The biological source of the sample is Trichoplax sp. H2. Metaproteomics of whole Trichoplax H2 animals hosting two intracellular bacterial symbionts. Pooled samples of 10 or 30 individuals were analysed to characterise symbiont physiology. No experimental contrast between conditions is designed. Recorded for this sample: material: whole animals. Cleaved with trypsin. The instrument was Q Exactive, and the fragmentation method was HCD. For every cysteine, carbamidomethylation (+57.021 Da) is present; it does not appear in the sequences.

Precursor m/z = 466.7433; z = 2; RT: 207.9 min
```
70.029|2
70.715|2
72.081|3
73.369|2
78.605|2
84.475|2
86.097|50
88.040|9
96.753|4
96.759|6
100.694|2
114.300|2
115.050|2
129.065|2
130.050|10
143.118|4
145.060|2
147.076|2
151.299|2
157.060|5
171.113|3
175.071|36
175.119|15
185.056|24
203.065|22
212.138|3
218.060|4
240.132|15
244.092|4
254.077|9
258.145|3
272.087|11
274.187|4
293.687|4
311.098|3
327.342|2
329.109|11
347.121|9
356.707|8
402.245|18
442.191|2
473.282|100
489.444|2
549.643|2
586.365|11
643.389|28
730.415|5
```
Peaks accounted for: 72.081 Imm-V, 86.097 Imm-L/I, 88.040 a1+, 143.118 int GI-CO, 145.060 int SG, 171.113 int GI, 175.071 a2+, 175.119 y1+, 185.056 b2-H2O+, 203.065 b2+, 240.132 int SGI-H2O, 258.145 int SGI, 272.087 b3-H2O+, 274.187 y2+, 293.687 y5++, 329.109 b4-H2O+, 347.121 b4+, 356.707 y7-H2O++, 402.245 y3+, 442.191 b5-H2O+, 473.282 y4+, 586.365 y5+, 643.389 y6+, 730.415 y7+
Interpretation: DSSGIAQVR, 99%
Modifications: none; Elemental formula: C37H65N13O15; Theoretical neutral mass: 931.4723 Da; Backbone bonds with an ion: 7 of 8; Source protein: Small ribosomal subunit protein uS15 (TRIADDRAFT_36727, B3SBL0); Residues: 56-64; Stretches of unproven order: D1-S2